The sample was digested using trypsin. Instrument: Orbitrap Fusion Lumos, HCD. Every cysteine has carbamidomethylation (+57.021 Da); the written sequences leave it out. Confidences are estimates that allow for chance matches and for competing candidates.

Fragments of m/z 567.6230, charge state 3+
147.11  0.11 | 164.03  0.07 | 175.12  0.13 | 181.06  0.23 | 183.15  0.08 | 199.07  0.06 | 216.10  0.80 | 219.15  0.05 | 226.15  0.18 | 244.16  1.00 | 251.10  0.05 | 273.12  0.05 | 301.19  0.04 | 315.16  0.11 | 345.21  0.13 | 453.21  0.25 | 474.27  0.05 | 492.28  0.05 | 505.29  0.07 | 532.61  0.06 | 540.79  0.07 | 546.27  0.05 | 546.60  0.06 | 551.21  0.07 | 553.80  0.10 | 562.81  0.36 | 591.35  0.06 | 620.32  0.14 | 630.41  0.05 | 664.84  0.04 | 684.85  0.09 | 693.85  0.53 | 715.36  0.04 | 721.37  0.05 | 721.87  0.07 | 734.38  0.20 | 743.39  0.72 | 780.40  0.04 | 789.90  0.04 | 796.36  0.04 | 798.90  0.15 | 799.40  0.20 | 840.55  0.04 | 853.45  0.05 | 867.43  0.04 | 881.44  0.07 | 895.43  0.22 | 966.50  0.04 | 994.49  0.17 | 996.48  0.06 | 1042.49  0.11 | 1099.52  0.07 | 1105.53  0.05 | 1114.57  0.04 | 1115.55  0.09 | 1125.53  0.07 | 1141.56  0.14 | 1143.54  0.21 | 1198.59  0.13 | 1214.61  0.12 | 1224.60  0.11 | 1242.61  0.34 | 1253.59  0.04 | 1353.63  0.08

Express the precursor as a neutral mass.
From (m/z − 1.00728) × 3 we get 1699.847 Da.

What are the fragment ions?
147.11 y1, 244.16 y2, 345.21 y3, 492.28 y4, 591.35 y5, 505.29 y8 2+, 562.81 y9 2+, 620.32 y10 2+, 693.85 y11 2+, 743.39 y12 2+, 216.10 b2, 315.16 b3, 226.15 y2-H2O, 474.27 y4-H2O, 553.80 y9-H2O 2+, 684.85 y11-H2O 2+, 734.38 y12-H2O 2+, 798.90 y13-NH3 2+, 199.07 b2-NH3, 799.40 y13-NH3 2+ 13C

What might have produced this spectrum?
#1 SQVFDDRVYVFTPK	0.99